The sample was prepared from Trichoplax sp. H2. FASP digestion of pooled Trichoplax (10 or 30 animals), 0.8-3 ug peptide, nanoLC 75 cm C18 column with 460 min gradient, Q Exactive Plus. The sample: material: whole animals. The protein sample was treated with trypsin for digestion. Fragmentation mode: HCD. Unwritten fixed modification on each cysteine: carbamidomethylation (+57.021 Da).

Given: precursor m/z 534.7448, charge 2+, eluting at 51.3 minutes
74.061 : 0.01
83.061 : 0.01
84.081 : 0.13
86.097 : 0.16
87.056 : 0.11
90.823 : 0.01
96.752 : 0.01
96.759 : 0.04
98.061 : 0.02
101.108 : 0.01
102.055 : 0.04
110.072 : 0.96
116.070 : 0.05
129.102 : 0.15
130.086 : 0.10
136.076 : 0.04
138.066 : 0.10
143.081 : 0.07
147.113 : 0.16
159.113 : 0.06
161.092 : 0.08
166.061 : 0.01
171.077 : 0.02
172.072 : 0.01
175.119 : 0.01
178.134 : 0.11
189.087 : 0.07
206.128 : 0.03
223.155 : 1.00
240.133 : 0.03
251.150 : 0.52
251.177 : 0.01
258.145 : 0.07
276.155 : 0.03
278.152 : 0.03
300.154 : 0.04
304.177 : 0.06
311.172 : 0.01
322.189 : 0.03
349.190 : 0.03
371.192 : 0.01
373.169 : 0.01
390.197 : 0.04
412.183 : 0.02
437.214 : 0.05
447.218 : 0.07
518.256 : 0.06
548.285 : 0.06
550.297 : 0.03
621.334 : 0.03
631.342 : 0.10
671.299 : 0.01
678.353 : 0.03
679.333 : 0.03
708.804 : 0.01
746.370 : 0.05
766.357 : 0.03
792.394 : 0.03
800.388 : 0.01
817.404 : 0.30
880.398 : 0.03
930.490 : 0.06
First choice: STNSMAQAMK (0.90)
PTMs: none
Chemical formula: C41H73N13O16S2
Error: +1.0 ppm
Cleavages seen: 6 of 9
Protein match: Charged multivesicular body protein 2a (TRIADDRAFT_50029, B3RS79)
Observed mass: 1067.475 Da
Residues whose order the peaks leave open: S1-T2, S4-M5, A6-Q7
Peak annotations: imm T 74.061; imm K-NH3 84.081; imm N 87.056; imm K 101.108; y1-H2O 129.102; y1-NH3 130.086; y1 147.113; a2 161.092; b2-H2O 171.077; b2 189.087; y2 278.152; y3 349.190; y5 548.285; y7 766.357; y8 880.398
Likely also present: HIADLAGNEK, charge 2, m/z 534.28; its peaks: b2 251.150; y2 276.155; b3 322.189; y3 390.197; b4 437.214; y4 447.218; y5 518.256; b5 550.297; b6 621.334; y6 631.342; b7 678.353; y7 746.370; b8 792.394; y8 817.404; y9 930.490